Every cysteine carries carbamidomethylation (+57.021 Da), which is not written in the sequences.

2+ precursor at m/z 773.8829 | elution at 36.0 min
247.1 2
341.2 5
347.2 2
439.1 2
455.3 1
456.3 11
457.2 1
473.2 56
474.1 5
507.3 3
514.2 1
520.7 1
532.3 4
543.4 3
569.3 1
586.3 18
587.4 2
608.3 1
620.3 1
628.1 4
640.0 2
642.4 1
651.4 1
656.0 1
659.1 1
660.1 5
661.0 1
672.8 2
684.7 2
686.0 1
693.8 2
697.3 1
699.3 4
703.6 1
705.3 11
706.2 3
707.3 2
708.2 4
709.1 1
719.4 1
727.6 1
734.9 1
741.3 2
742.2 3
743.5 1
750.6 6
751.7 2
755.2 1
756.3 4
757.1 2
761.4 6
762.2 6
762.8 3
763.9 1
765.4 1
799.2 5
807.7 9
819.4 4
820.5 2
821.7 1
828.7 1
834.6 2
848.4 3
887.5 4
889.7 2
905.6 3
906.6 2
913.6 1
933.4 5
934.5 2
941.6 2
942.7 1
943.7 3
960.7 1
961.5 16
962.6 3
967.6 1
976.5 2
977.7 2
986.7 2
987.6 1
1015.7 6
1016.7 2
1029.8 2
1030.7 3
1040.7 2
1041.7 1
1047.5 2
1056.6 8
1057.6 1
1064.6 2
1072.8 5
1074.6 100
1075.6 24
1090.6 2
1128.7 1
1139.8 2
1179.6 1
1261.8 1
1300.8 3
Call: SSDELKTSLLPENN
Conf.: firm, 99%
Not ruled out: none
Explained intensity: 59%; Bonds covered: 7 of 13; Stretches of unproven order: S1-L5, P11-E12
Ion assignments:
456.3	y4-NH3
457.2	y4-NH3+i
473.2	y4
474.1	y4+i
532.3	b5
586.3	y5
587.4	y5+i
761.4	b7
848.4	b8
887.5	y8
961.5	b9
962.6	b9+i
1015.7	y9
1016.7	y9+i
1056.6	b10-H2O
1074.6	b10
1075.6	b10+i
1300.8	b12

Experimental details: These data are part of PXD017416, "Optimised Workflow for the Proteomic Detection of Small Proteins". The sample originates from Bacillus subtilis subsp. subtilis str. 168. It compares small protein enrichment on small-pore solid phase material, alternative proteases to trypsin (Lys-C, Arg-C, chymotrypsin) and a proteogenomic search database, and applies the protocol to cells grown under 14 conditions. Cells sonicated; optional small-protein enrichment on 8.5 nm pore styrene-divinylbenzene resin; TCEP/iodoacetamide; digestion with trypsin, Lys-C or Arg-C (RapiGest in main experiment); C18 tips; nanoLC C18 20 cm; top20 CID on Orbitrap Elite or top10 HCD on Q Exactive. The enzyme used for digestion was trypsin. Method used for fragmentation: CID. The fragment scans are low resolution (about ±0.5 m/z).